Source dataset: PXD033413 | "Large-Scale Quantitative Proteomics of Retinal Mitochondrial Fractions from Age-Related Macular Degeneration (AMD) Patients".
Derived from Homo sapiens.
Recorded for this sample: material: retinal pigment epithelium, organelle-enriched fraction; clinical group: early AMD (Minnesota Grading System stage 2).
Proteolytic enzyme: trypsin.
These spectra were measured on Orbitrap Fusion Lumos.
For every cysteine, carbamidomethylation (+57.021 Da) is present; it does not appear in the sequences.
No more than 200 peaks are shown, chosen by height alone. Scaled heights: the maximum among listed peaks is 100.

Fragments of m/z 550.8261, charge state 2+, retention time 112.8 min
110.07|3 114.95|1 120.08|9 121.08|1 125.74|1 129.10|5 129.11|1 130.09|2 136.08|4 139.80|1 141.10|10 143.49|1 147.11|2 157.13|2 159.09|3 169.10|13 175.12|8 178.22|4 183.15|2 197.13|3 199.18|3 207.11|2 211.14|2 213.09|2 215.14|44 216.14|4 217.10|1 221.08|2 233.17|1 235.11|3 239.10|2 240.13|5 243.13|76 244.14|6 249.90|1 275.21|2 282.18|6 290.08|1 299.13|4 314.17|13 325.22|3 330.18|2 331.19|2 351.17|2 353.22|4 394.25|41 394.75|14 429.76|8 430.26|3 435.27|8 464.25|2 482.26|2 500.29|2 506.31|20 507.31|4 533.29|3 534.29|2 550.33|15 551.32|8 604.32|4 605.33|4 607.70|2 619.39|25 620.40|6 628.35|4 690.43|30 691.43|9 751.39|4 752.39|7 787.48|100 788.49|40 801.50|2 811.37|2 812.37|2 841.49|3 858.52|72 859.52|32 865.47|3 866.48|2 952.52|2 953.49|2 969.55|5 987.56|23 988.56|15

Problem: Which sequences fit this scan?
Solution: IEAPALAFLR
Confidence: very high
Next best: none close

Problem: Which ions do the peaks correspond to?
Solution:
imm F: 120.08
imm F M+1: 121.08
internal-AP-CO: 141.10
internal-AP: 169.10
y(1): 175.12
a(2): 215.14
a(2) M+1: 216.14
internal-APA: 240.13
b(2): 243.13
b(2) M+1: 244.14
internal-PAL: 282.18
b(3): 314.17
internal-APAL: 353.22
y(7)^2+: 394.25
y(7)^2+ M+1: 394.75
y(8)^2+: 429.76
y(8)^2+ M+1: 430.26
y(3): 435.27
b(5)-H2O: 464.25
b(5): 482.26
internal-PALAF: 500.29
y(4): 506.31
y(4) M+1: 507.31
y(5): 619.39
y(5) M+1: 620.40
y(6): 690.43
y(6) M+1: 691.43
y(7): 787.48
y(7) M+1: 788.49
y(8)-NH3: 841.49
y(8): 858.52
y(8) M+1: 859.52
y(9)-H2O: 969.55
y(9): 987.56
y(9) M+1: 988.56

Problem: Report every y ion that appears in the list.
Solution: y1, y3, y4, y5, y6, y7, y8 and y9.

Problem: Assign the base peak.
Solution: That peak, m/z 787.48, is y(7): the last 7 residues (PALAFLR), charge 1+.

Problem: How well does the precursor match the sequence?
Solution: That is an error of -1.2 ppm, since the calculated m/z is 550.8268.

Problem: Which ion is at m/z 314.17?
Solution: The peak at m/z 314.17 is assigned to b(3), which represents the first 3 residues (IEA), charge 1+.